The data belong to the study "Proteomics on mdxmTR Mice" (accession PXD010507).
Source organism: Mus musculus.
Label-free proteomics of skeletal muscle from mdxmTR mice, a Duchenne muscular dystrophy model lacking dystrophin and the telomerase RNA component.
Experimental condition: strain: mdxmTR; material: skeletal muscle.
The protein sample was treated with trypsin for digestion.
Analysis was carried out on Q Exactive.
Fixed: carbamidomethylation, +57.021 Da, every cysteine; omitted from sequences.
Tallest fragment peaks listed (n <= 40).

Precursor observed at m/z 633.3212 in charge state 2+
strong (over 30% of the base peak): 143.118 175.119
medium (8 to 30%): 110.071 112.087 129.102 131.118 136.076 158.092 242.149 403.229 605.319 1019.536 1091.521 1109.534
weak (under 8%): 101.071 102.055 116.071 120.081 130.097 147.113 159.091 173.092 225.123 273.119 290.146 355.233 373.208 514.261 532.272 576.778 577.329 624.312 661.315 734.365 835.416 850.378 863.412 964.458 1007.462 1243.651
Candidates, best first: {"IQLVEEELDR + a sodium ion in place of a proton (+21.982 Da) (site open)": "90%"}
Measured neutral mass: 1264.628 Da
Fragment ions: y(1) at 175.119, b(9) at 1091.521, b(2) at 242.149, R-17 immonium at 112.087, y(3) at 403.229, y(1)-17 at 158.092, b(2)-17 at 225.123, y(4) at 532.272, a(7) at 835.416, E immonium at 102.055, y(8)-17 at 1007.462, b(7) at 863.412, p-18(2+) at 624.312, b(3) at 355.233, Q immonium at 101.071, b(6) at 734.365, y(5) at 661.315, y(4)-18 at 514.261, y(2)-17 at 273.119, y(9)(2+) at 576.778, y(2) at 290.146